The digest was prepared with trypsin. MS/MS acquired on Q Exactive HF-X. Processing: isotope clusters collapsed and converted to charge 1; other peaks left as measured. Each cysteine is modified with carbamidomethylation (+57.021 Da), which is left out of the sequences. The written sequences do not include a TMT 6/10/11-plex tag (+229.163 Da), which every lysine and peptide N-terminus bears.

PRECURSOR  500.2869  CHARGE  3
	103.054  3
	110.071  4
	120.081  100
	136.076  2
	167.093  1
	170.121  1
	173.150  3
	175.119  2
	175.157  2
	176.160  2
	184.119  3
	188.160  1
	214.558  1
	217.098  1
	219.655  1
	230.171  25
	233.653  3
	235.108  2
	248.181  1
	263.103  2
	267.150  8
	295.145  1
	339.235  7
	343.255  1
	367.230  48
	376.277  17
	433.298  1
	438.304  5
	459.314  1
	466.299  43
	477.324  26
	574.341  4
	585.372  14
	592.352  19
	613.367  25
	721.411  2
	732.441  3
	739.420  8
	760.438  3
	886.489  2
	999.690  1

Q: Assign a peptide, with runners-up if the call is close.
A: HVFFFDTK - near certain, 99%

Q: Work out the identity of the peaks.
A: 376.28 (y1); 477.32 (y2); 592.35 (y3); 739.42 (y4); 886.49 (y5); 367.23 (b1); 184.12 (b1++); 466.30 (b2); 233.65 (b2++); 613.37 (b3); 760.44 (b4); 459.31 (y2-H2O); 574.34 (y3-H2O); 721.41 (y4-H2O); 339.24 (a1); 438.30 (a2); 585.37 (a3); 732.44 (a4); 235.11 (FD-CO internal); 263.10 (FD internal); 267.15 (FF-CO internal); 295.15 (FF internal); 110.07 (Imm-H); 120.08 (Imm-F); 230.17 (whole tag)